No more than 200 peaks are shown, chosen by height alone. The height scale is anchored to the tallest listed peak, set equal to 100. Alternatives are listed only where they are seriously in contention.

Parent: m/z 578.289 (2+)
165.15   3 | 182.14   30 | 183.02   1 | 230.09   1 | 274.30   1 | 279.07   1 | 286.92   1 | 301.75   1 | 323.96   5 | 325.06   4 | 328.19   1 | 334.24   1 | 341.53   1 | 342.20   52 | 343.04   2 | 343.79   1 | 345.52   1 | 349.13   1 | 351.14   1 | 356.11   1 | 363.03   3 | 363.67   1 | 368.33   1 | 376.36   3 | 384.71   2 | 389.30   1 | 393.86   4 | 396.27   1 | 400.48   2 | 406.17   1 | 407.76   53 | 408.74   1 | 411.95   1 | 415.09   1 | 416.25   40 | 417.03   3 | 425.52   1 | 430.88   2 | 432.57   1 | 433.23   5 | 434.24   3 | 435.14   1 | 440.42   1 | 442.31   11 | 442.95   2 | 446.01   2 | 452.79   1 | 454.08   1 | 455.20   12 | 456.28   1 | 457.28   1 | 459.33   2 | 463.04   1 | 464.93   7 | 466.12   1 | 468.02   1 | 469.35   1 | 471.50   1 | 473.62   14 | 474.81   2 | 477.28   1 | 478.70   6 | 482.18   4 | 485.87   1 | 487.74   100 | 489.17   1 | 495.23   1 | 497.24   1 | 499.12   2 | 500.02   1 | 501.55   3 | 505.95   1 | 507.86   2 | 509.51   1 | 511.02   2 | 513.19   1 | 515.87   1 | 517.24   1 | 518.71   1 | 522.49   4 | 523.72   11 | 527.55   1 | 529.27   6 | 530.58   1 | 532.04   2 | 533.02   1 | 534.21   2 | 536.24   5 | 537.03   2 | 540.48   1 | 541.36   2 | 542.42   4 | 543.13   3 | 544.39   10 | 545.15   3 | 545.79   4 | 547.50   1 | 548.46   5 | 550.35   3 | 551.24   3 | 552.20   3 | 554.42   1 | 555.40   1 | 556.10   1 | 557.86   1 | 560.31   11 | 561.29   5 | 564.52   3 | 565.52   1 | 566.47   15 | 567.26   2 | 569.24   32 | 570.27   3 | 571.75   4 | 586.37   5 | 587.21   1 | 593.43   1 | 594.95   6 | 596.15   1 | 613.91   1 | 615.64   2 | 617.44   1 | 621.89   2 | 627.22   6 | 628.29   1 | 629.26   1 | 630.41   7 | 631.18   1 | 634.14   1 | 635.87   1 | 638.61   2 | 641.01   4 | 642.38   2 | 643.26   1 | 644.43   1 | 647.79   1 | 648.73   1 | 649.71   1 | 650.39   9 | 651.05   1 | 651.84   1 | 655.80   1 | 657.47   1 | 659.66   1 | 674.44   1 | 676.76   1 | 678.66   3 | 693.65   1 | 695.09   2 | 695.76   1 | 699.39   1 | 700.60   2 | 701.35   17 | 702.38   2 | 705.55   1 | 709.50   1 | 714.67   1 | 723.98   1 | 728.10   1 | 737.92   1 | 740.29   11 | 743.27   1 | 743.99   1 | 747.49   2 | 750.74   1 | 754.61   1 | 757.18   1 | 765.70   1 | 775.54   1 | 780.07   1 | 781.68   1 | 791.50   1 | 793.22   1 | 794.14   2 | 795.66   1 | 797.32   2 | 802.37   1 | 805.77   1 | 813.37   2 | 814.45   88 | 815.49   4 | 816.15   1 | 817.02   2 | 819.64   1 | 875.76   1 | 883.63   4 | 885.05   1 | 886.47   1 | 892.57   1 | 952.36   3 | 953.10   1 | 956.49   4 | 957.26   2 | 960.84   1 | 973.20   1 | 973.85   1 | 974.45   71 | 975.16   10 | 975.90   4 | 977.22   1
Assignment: [+229.1629]-WIGDLC[+57.0215]Y
Conf.: 0.50
Not ruled out: [+229.1629]-WLGDLC[+57.0215]Y - 0.50
Assigned peaks for the leading candidate:
814.45 b5
974.45 b6
342.20 y2
416.25 b1
569.24 parent-H2O^2
182.14 y1
701.35 b4
455.20 y3
740.29 y6
529.27 b2
627.22 y5
586.37 b3
815.49 b5 M+1
956.49 b6-H2O
702.38 b4 M+1
587.21 b3 M+1
456.28 y3 M+1
628.29 y5 M+1

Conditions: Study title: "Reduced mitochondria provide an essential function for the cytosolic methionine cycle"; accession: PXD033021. The origin of the sample is Paratrimastix pyriformis. Recorded for this sample: material: cells; tmt channels: differential centrifugation subcellular fractions (LOPIT). The proteins underwent trypsin digestion. MS/MS on Orbitrap Fusion, fragmentation by CID. Fragment tolerance: 0.5 m/z.